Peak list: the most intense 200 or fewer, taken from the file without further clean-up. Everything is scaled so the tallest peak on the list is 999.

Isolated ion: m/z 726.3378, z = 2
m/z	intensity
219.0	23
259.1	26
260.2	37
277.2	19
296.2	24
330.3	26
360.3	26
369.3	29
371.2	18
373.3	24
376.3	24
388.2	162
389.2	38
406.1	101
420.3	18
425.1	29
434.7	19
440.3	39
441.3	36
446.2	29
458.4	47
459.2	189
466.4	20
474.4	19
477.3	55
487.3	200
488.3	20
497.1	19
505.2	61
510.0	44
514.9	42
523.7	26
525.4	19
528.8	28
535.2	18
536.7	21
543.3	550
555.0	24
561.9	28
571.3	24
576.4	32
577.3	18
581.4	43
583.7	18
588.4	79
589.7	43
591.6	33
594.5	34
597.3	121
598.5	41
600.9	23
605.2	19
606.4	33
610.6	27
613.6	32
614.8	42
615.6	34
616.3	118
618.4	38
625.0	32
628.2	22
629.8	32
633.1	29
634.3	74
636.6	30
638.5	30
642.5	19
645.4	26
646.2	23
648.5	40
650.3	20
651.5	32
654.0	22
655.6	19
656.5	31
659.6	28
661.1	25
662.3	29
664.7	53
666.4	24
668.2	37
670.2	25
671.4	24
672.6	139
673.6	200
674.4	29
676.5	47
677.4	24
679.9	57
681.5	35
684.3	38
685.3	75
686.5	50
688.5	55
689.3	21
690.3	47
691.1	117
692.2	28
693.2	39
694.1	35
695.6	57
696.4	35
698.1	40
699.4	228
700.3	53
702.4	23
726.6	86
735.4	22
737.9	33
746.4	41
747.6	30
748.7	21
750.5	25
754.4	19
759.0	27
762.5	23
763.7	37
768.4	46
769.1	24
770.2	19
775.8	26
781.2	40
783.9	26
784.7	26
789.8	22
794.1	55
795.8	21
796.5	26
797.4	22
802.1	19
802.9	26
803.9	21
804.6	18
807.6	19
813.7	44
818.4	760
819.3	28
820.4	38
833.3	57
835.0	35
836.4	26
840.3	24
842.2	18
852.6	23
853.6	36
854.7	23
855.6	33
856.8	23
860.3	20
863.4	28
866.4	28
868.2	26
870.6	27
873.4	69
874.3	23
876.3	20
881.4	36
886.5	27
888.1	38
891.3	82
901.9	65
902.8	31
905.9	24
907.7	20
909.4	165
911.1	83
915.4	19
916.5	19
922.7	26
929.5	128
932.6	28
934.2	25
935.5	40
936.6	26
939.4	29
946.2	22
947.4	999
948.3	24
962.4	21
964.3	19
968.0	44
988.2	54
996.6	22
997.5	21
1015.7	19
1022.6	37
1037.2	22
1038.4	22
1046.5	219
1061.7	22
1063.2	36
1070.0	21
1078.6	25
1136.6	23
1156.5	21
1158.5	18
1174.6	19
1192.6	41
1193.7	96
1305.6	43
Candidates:
1. EEFVETC(pam)PGELK [75%]
Neutral mass: 1450.661 Da
Fragment annotation: 260.2 is y2+, 446.2 is y4+, 543.3 is y5+, 818.4 is y7+, 947.4 is y8+, 1046.5 is y9+, 1193.7 is y10+, 597.3 is y10++, 259.1 is b2+, 406.1 is b3+, 505.2 is b4+, 634.3 is b5+, 735.4 is b6+, 909.4 is b7+, 1192.6 is b10+, 699.4 is y6-H2O+, 929.5 is y8-H2O+, 388.2 is b3-H2O+, 487.3 is b4-H2O+, 616.3 is b5-H2O+, 891.3 is b7-H2O+, 477.3 is a4+, 488.3 is b4-H2O+ iso1, 819.3 is y7+ iso1, 948.3 is y8+ iso1

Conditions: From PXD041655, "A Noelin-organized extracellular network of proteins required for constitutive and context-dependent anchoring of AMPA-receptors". The study's record names Mus musculus and Rattus norvegicus. Digestion: trypsin. Fragmentation: CID. Low-resolution MS/MS; allow 0.5 m/z on fragment masses.